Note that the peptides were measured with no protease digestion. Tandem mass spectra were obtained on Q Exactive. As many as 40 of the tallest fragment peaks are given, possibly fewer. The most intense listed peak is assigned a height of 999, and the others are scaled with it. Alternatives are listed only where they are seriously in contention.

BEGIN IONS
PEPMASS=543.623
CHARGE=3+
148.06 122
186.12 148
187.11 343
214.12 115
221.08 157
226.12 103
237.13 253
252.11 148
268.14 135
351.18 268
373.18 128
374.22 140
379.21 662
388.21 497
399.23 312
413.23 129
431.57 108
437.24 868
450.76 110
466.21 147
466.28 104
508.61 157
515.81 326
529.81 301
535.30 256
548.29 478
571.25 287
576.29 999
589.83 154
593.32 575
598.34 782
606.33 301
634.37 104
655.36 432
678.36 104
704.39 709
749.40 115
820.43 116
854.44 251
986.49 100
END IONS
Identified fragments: y2 at 221.08, y5 at 571.25, y8 at 854.44, b4 at 413.23, b5 at 576.29, b6 at 704.39, b7^2 at 388.21, b10^2 at 529.81, b11^2 at 598.34, b12^2 at 655.36, b2-NH3 at 268.14, b7-H2O^2 at 379.21, b11-NH3^2 at 589.83, a5 at 548.29, int. NV-CO at 186.12, int. NV at 214.12, int. VH at 237.13, int. HN at 252.11, int. VHN at 351.18, int. HNVD at 466.21
Sequence: QRAGYKAAIVHNVDS
Estimated confidence: firm, 99%
Other possibilities: none
Modifications: none
Theoretical neutral mass: 1627.8431 Da
Explained intensity: 61%
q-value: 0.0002
Protein match: E3 ubiquitin-protein ligase RNF13 (Rnf13, O54965)
Residues: 112-126
Organism: Mus musculus
Residues the ladder does not order: Q1-G4, A8-V10, D14-S15